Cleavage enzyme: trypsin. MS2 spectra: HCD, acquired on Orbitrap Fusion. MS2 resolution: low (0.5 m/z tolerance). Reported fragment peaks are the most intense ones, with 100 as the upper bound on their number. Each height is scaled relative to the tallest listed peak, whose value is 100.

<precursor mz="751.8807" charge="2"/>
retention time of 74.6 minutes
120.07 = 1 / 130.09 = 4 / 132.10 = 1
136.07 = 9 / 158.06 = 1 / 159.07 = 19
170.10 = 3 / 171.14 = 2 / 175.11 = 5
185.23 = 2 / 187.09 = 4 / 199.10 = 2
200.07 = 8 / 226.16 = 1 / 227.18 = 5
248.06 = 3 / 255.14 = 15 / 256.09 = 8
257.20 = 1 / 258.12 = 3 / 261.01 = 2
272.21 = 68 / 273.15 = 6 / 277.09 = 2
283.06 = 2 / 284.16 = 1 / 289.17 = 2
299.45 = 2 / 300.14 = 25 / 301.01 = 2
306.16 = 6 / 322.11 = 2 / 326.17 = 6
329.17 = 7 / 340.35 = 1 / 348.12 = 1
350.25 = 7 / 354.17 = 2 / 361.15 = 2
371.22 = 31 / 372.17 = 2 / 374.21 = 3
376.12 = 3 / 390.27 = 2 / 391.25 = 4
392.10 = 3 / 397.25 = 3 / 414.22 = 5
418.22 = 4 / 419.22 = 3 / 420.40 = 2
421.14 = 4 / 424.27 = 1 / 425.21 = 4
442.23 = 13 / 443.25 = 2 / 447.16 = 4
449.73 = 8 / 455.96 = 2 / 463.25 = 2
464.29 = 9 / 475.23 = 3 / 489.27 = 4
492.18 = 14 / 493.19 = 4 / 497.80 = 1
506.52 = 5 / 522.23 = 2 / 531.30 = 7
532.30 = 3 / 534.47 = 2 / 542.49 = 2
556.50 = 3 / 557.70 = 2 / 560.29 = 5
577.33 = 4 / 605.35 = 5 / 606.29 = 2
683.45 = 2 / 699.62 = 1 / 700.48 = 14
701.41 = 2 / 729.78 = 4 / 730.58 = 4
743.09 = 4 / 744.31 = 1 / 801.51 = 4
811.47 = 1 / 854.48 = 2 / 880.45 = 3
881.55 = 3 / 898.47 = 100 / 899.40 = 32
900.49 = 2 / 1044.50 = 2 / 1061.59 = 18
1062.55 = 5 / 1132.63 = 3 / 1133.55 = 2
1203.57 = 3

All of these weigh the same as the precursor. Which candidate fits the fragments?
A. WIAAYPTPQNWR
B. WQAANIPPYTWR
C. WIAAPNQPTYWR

A = WIAAYPTPQNWR. The matched b and y ions number 16 for A, 2 for B and 9 for C.

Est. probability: 99%
Ion assignments:
898.47  y7
272.21  a2
899.40  y7+i
371.22  b3
300.14  b2
1061.59  y8
700.48  y5
442.23  b4
136.07  Y immonium
449.73  y7^2
531.30  y8^2
1062.55  y8+i
414.22  a4
605.35  b5
175.11  y1
577.33  a5
801.51  y6
1132.63  y9
880.45  y7-H2O
1203.57  y10
475.23  y3
361.15  y2
606.29  b5+i
443.25  b4+i
372.17  b3+i
701.41  y5+i
1133.55  y9+i